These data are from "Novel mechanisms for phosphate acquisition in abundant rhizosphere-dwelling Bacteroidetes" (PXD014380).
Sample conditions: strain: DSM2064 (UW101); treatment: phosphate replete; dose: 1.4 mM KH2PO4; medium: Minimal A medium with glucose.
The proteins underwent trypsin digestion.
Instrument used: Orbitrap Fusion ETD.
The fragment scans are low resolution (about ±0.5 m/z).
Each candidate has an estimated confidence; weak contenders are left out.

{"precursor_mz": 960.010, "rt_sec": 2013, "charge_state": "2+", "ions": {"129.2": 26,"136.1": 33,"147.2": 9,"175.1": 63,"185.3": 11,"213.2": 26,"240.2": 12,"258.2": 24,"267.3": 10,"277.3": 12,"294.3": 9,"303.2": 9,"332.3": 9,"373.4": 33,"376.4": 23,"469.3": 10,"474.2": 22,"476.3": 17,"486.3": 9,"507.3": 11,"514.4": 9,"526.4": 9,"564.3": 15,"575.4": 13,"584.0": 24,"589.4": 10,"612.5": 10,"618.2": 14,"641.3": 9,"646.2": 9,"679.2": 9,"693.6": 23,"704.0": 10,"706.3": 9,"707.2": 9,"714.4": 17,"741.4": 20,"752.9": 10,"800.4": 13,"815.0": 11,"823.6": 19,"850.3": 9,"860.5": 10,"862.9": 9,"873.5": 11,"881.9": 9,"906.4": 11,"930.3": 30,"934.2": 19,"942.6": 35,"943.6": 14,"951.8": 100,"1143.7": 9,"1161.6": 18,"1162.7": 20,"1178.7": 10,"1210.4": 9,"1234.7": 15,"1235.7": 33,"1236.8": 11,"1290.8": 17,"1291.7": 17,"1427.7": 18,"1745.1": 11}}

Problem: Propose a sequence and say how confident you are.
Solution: VLYVHESIREEFNKR (prob. 0.99)

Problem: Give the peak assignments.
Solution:
immonium Y	136.1
y1	175.1
a2	185.3
b2	213.2
y2	303.2
b3	376.4
y4	564.3
b6	741.4
y9-NH3	1161.6
y9	1178.7
y11-NH3	1427.7

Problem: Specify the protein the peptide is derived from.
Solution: Aldehyde dehydrogenase (NU08_0214, A0A444W4F7, Flavobacterium anhuiense), residues 310 to 324 (other genes whose proteins hold it: 1).

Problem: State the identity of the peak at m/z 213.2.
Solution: Assignment for m/z 213.2: b2, i.e. the first 2 residues (VL), charge 1+.